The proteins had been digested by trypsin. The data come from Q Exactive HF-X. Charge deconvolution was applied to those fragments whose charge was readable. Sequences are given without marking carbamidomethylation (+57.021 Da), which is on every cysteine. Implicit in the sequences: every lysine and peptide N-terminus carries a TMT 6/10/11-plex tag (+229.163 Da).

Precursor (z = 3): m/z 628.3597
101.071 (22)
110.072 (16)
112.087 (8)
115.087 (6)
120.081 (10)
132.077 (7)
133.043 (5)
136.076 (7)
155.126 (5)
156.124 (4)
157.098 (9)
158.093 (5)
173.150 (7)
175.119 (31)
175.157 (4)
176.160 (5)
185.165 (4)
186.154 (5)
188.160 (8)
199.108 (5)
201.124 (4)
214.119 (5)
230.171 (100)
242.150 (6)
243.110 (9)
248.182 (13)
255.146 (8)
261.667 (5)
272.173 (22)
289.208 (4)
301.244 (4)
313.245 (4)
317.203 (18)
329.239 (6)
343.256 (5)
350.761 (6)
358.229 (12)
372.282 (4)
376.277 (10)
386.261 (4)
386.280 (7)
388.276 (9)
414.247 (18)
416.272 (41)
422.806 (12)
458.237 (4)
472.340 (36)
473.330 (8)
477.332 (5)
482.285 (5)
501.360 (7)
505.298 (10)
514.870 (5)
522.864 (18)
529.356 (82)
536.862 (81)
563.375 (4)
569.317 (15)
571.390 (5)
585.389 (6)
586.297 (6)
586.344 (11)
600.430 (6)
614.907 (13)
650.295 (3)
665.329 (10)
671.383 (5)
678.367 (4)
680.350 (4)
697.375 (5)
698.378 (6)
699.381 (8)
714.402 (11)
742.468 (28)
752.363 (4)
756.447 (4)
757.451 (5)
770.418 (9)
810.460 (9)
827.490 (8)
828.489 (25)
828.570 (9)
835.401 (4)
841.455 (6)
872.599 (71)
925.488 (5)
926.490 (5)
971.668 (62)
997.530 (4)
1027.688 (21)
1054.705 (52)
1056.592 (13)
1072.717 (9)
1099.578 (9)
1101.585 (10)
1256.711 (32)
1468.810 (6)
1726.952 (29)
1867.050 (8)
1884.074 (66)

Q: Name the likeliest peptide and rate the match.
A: SVLVNQADLQSARPR
Confidence: 0.99
Lower-ranked matches: nothing close

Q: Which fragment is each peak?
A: 175.119 = y1 | 272.173 = y2 | 586.344 = y5 | 714.402 = y6 | 827.490 = y7 | 414.247 = y7^2+ | 317.203 = b1 | 416.272 = b2 | 529.356 = b3 | 742.468 = b5 | 1056.592 = b8 | 158.093 = y1-17 | 255.146 = y2-17 | 482.285 = y4-17 | 569.317 = y5-17 | 697.375 = y6-17 | 810.460 = y7-17 | 925.488 = y8-17 | 289.208 = a1 | 388.276 = a2 | 501.360 = a3 | 101.071 = Q immonium | 112.087 = R-17 immonium | 230.171 = intact tag | 926.490 = y8-17 isotope